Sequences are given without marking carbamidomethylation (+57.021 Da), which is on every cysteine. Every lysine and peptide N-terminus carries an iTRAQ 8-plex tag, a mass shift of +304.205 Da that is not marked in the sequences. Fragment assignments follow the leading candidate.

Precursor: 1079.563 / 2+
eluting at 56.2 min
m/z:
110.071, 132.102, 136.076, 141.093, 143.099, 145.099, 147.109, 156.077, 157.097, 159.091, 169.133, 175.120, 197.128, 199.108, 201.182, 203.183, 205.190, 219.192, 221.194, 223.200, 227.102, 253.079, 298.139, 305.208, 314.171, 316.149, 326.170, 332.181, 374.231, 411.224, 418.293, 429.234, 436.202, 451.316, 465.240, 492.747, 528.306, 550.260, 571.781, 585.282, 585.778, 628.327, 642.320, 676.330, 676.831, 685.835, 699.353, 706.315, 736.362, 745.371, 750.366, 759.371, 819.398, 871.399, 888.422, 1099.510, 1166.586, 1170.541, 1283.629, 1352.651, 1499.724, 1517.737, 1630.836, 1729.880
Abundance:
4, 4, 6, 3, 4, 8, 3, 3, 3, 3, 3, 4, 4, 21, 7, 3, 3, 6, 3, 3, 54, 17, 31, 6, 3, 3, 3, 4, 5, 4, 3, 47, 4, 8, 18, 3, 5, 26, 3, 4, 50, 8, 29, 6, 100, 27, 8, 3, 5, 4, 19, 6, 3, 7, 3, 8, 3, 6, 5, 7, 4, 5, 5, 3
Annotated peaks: 110.071 -> imm(H); 132.102 -> y1+; 169.133 -> internal VP-CO; 197.128 -> internal VP; 199.108 -> internal PE-CO; 227.102 -> internal PE; 298.139 -> internal PEA; 314.171 -> y3-H2O+; 326.170 -> internal VPE; 332.181 -> y3+; 411.224 -> y4-H2O+; 429.234 -> y4+; 465.240 -> b1+; 528.306 -> y5+; 585.778 -> b8++; 642.320 -> b9++; 676.831 -> b10-H2O++; 685.835 -> b10++; 699.353 -> b3+; 750.366 -> b11-H2O++; 759.371 -> b11++; 871.399 -> b5+; 1099.510 -> b7+; 1170.541 -> b8+; 1283.629 -> b9+; 1352.651 -> b10-H2O+; 1499.724 -> b11-H2O+; 1517.737 -> b11+; 1630.836 -> b12+; 1729.880 -> b13+
ID: CPHGDLDALSFIVPEAL
Probability: 0.99
Formula: C90[13C]7H152N23[15N]O29S
Matched intensity: 73%
Bond coverage: 12 of 16
Taxon: Penaeus vannamei
Observed mass: 2157.111 Da

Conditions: The biological material was derived from Penaeus vannamei. The sample: material: hepatopancreas; treatment: white spot syndrome virus infection; time: 12 h post infection. The peptides come from proteins digested with trypsin. MS/MS acquired on Q Exactive HF.